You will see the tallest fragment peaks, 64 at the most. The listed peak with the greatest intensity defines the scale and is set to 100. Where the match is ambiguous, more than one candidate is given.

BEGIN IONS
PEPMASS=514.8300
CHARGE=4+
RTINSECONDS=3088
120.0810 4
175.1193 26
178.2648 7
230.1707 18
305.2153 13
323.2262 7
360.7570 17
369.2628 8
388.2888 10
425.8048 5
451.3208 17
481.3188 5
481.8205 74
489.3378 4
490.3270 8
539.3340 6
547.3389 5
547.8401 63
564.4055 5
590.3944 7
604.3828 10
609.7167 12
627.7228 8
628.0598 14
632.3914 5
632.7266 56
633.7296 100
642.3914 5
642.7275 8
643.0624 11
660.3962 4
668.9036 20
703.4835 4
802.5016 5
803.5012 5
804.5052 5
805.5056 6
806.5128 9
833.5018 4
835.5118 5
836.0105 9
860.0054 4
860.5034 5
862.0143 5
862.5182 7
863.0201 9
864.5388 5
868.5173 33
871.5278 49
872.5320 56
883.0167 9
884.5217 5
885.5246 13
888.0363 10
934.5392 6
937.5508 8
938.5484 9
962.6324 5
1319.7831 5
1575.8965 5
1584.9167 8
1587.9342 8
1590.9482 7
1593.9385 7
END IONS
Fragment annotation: 175.1193 [y1] | 360.7570 [y3(2+)] | 962.6324 [y5] | 481.8205 [y5(2+)] | 539.3340 [y6(2+)] | 1319.7831 [y8] | 660.3962 [y8(2+)] | 369.2628 [b1(2+)] | 425.8048 [b2(2+)] | 490.3270 [b3(2+)] | 547.8401 [b4(2+)] | 604.3828 [b5(2+)] | 668.9036 [b6(2+)] | 590.3944 [y2-NH3] | 703.4835 [y3-NH3] | 481.3188 [b3-H2O(2+)] | 305.2153 [intact tag]
Peptide call: (+304.21)-K(+304.21)LEDLELK(+304.21)R
Confidence: 0.99
Chemical formula: C74[13C]21H165N17[15N]6O25
Error: +1.7 ppm
Bond coverage: 7 of 8
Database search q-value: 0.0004
Organism: Mus musculus
Measured neutral mass: 2055.291 Da
Order not shown by the fragments: L7-K8

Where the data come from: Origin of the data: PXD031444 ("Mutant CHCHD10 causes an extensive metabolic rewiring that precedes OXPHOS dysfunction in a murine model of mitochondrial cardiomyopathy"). Species of origin: Mus musculus. The sample: material: heart. Protease for the digest: trypsin. Fragmentation by HCD; spectra measured on Orbitrap Fusion Lumos.